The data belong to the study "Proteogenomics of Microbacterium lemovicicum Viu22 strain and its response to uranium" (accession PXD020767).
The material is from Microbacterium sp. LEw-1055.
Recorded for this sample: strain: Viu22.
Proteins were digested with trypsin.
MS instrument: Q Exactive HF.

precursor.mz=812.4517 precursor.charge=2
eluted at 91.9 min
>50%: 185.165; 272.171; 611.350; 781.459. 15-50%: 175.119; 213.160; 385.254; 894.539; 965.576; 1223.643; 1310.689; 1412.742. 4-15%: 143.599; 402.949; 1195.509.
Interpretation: VLTSEEALGLPEIPR
Conf.: firm
Alternative assignments: -
Elemental formula: C72H122N18O24; Calculated mass: 1622.8879 Da; Intensity explained: 86%; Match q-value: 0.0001; Precursor neutral mass: 1622.889 Da; Order not fixed by the main ion series: V1-L2, S4-E6, G9-L10, P11-E12
Fragment assignments: 175.12 y1, 185.17 a2, 213.16 b2, 272.17 y2, 385.25 y3, 611.35 y5, 781.46 y7, 894.54 y8, 965.58 y9, 1310.69 y12